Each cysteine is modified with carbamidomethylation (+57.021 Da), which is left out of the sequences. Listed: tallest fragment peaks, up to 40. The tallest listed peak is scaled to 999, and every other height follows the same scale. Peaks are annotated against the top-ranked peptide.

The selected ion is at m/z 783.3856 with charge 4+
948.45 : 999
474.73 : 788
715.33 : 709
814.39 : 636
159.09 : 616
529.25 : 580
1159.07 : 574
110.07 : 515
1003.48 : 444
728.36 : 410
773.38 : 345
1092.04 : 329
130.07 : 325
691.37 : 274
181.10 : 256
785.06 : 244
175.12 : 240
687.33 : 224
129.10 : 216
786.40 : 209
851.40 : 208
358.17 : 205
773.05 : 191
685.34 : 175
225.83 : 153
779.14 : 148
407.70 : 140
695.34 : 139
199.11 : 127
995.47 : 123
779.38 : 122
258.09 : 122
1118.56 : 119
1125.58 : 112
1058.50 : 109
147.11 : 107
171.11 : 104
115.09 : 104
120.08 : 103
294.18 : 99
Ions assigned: 110.07 -> immonium H, 159.09 -> immonium W, 171.11 -> internal AV, 175.12 -> y1, 181.10 -> internal PT-H2O, 199.11 -> internal PT, 258.09 -> internal PC, 358.17 -> b5(2+), 407.70 -> b6(2+), 474.73 -> y8(2+), 529.25 -> b4, 687.33 -> a5, 691.37 -> y6, 695.34 -> b18(3+), 715.33 -> b5, 728.36 -> b19(3+), 773.05 -> y21(3+), 773.38 -> y21(3+)+i, 786.40 -> a6, 814.39 -> b6, 851.40 -> y7, 948.45 -> y8, 995.47 -> b8-NH3, 1003.48 -> y18(2+), 1092.04 -> b19(2+), 1118.56 -> y10, 1125.58 -> b9, 1159.07 -> y21(2+)
Top candidate: [Carbamyl]-RNSQWVPTLPNSSHHLDAVPCSTTINR
Chance of being right: 0.35
Lower-ranked matches: none close
Measured neutral mass: 3129.513 Da

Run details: Sample organism: Homo sapiens. Conditions of this sample: strain: Expi293F; material: purified recombinant PBAF complex bound to acetylated nucleosome; treatment: DSS cross-linking with ADP-BeF3. Digestion enzyme: trypsin. The instrument was Q Exactive, and the fragmentation method was HCD.